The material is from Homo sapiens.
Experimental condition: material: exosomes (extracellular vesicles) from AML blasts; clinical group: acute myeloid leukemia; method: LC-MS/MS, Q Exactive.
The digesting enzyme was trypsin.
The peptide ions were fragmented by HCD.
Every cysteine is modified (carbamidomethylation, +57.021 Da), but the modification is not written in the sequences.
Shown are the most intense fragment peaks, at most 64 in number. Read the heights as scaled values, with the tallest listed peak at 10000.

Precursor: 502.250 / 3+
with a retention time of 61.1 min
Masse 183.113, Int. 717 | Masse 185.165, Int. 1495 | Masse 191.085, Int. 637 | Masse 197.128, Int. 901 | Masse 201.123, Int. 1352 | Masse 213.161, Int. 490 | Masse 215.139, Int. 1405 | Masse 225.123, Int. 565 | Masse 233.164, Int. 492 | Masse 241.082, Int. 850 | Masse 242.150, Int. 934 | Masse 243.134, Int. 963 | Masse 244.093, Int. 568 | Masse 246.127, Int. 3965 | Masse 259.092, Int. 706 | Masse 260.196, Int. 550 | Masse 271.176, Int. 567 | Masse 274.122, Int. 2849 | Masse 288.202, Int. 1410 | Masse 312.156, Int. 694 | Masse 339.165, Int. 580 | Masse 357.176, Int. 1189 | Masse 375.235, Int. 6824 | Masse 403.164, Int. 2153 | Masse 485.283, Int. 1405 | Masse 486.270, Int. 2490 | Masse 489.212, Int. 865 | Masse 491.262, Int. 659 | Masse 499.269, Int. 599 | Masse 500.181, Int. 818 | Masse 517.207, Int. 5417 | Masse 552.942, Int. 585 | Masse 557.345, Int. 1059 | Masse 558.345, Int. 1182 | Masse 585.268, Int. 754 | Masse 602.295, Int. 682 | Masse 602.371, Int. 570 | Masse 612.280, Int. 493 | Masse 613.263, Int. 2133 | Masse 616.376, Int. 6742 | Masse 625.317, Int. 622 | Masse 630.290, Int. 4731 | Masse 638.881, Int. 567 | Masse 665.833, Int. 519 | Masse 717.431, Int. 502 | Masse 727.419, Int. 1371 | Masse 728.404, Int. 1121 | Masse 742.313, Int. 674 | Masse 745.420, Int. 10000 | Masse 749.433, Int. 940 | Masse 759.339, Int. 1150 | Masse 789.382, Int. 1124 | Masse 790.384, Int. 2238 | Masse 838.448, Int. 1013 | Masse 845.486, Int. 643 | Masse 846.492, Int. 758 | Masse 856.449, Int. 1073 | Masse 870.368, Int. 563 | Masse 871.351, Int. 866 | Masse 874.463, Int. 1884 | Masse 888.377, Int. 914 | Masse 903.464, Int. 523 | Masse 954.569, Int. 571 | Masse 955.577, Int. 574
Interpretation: CIENLEELQSLR selected as M+1 (good)
PTMs: only the fixed ones; Chemical formula: C62H106N18O23S; Calculated mass: 1502.7399 Da; From protein: Protein phosphatase 1 regulatory subunit 7 (PPP1R7, Q15435); Species: Homo sapiens; Neutral mass: 1503.728 Da (M+1 peak)
Peak identities: 183.113: internal-SL-H2O; 201.123: internal-SL; 215.139: internal-IE-CO; 225.123: internal-IE-H2O; 241.082: internal-EE-H2O; 242.150: internal-LQ; 243.134: internal-IE; 244.093: internal-EN; 246.127: a2; 259.092: internal-EE; 271.176: y2-NH3; 274.122: b2; 288.202: y2; 339.165: internal-IEN-H2O; 357.176: internal-IEN; 375.235: y3; 403.164: b3; 485.283: y4-H2O; 486.270: y4-NH3; 489.212: a4; 500.181: b4-NH3; 517.207: b4; 602.295: a5; 612.280: b5-H2O; 613.263: b5-NH3; 616.376: y5; 630.290: b5; 742.313: b6-NH3; 745.420: y6; 759.339: b6; 856.449: y7-H2O; 870.368: b7-H2O; 871.351: b7-NH3; 874.463: y7; 888.377: b7